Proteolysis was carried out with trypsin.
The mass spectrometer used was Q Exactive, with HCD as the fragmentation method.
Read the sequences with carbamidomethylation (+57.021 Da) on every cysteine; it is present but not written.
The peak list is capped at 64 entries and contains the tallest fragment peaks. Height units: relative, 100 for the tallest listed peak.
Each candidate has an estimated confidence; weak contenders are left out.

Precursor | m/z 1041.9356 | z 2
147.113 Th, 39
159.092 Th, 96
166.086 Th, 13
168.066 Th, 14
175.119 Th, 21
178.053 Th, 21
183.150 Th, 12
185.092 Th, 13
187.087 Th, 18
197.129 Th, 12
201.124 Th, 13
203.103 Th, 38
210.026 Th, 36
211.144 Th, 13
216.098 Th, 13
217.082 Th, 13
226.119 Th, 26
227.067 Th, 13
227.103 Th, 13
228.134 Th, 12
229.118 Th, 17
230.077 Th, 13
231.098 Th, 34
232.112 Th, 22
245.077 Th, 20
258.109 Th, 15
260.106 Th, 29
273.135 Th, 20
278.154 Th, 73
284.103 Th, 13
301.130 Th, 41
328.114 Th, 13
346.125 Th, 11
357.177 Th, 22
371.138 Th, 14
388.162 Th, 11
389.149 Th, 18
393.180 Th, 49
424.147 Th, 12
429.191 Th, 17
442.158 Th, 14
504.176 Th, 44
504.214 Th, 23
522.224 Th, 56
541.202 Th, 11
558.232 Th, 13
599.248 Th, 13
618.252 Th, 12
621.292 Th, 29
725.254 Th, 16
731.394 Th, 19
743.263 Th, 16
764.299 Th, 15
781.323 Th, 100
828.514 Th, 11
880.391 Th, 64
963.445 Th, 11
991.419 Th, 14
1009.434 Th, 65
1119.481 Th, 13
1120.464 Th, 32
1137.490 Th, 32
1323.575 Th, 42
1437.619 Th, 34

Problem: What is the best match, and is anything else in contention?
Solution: TQ(+0.98)DGGWNWQEVCVEDMK
Estimated confidence: high

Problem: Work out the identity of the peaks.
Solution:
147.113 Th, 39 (y1)
159.092 Th, 96 (Imm-W)
166.086 Th, 13 (?)
168.066 Th, 14 (?)
175.119 Th, 21 (?)
178.053 Th, 21 (?)
183.150 Th, 12 (?)
185.092 Th, 13 (?)
187.087 Th, 18 (?)
197.129 Th, 12 (?)
201.124 Th, 13 (EV-CO internal)
203.103 Th, 38 (a2)
210.026 Th, 36 (?)
211.144 Th, 13 (?)
216.098 Th, 13 (?)
217.082 Th, 13 (Q(+0.98)D-CO internal)
226.119 Th, 26 (?)
227.067 Th, 13 (?)
227.103 Th, 13 (?)
228.134 Th, 12 (?)
229.118 Th, 17 (EV internal)
230.077 Th, 13 (DGG internal)
231.098 Th, 34 (b2)
232.112 Th, 22 (VC-CO internal)
245.077 Th, 20 (Q(+0.98)D internal)
258.109 Th, 15 (QE internal)
260.106 Th, 29 (VC internal)
273.135 Th, 20 (WN-CO internal)
278.154 Th, 73 (y2)
284.103 Th, 13 (?)
301.130 Th, 41 (WN internal)
328.114 Th, 13 (b3-H2O)
346.125 Th, 11 (b3)
357.177 Th, 22 (QEV internal)
371.138 Th, 14 (EVC-H2O internal)
388.162 Th, 11 (?)
389.149 Th, 18 (EVC internal)
393.180 Th, 49 (y3)
424.147 Th, 12 (?)
429.191 Th, 17 (NWQ internal)
442.158 Th, 14 (b5-H2O)
504.176 Th, 44 (CVED internal)
504.214 Th, 23 (y4-H2O)
522.224 Th, 56 (y4)
541.202 Th, 11 (?)
558.232 Th, 13 (NWQE internal)
599.248 Th, 13 (?)
618.252 Th, 12 (?)
621.292 Th, 29 (y5)
725.254 Th, 16 (?)
731.394 Th, 19 (?)
743.263 Th, 16 (b7-NH3)
764.299 Th, 15 (y6-NH3)
781.323 Th, 100 (y6)
828.514 Th, 11 (?)
880.391 Th, 64 (y7)
963.445 Th, 11 (?)
991.419 Th, 14 (?)
1009.434 Th, 65 (y8)
1119.481 Th, 13 (y9-H2O)
1120.464 Th, 32 (y9-NH3)
1137.490 Th, 32 (y9)
1323.575 Th, 42 (y10)
1437.619 Th, 34 (y11)

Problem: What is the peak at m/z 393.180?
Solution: That's y3 at m/z 393.180, in other words the last 3 residues (DMK), charge 1+.

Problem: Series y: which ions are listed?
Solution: y1, y2, y3, y4, y5, y6, y7, y8, y9, y10 and y11.